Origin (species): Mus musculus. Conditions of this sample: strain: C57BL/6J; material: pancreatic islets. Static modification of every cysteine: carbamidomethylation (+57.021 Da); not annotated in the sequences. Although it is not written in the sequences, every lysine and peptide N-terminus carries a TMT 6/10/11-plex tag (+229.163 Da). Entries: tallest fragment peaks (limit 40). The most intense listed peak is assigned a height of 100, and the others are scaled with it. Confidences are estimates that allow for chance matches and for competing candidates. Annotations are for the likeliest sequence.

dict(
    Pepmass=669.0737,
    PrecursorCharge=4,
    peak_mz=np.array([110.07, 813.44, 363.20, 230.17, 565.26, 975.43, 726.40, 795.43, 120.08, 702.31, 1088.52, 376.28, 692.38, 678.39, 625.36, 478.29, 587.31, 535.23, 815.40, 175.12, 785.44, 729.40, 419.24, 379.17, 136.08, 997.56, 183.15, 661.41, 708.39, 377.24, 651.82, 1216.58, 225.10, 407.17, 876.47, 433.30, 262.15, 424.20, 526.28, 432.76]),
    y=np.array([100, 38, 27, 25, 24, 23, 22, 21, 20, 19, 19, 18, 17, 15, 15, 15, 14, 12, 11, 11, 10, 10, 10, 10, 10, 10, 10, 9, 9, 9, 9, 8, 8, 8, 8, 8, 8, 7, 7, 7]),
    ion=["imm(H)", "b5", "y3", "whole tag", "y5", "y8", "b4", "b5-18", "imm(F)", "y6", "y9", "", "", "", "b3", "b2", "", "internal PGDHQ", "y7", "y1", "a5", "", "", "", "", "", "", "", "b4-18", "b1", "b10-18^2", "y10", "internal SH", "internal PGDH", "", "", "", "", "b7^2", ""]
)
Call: FTFTSHTPGDHQICLHSN[Deamidated]STR (secure, 99%)
PTMs: deamidation on N18
Molecular formula: C112[13C]4H174N33[15N]O37S
Calculated monoisotopic mass: 2672.2604 Da
Intensity explained: 73%
Bond coverage: 14 of 20
Measured neutral mass: 2672.266 Da
Residues the ladder does not order: H6-T7, P8-H11, S17-N18, S19-T20